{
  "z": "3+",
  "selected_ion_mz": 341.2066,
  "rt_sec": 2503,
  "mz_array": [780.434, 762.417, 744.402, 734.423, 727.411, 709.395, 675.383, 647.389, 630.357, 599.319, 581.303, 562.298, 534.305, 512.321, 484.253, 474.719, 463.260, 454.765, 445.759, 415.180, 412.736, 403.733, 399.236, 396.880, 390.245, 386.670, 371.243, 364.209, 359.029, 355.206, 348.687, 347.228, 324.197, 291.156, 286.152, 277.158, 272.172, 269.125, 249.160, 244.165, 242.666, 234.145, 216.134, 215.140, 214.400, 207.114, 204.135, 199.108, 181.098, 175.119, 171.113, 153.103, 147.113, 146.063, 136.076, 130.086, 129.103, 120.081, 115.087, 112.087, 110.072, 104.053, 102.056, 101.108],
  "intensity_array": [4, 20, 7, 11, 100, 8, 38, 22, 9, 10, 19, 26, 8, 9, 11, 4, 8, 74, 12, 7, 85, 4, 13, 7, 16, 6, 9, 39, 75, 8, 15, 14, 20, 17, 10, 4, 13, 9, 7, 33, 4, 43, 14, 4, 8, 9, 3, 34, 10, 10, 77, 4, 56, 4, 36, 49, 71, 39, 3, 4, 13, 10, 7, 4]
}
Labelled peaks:
147.11	y1
234.15	y2
347.23	y3
390.25	y6++
454.77	y7++
399.24	b3
512.32	b4
675.38	b5
129.10	y1-H2O
130.09	y1-NH3
216.13	y2-H2O
445.76	y7-H2O++
215.14	a2
371.24	a3
647.39	a5
562.30	int. ERLY
101.11	K immonium
102.06	E immonium
112.09	R-NH3 immonium
136.08	Y immonium
Best candidate: LERLYLSK, 0.99
Modifications: none | Elemental formula: C47H80N12O13 | Calculated mass: 1020.5968 Da | Protein: Decorin (Dcn, P28654) | Organism: Mus musculus | Observed mass: 1020.598 Da | Order not shown by the fragments: none

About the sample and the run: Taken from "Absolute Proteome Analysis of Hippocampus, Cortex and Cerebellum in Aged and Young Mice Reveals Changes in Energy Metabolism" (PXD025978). Sample source (organism): Mus musculus. Experimental condition: strain: C57BL/10J; extract: SDS lysate, MED FASP LysC and trypsin digest. Cleavage enzyme: trypsin. Run on Q Exactive HF, fragmented with HCD.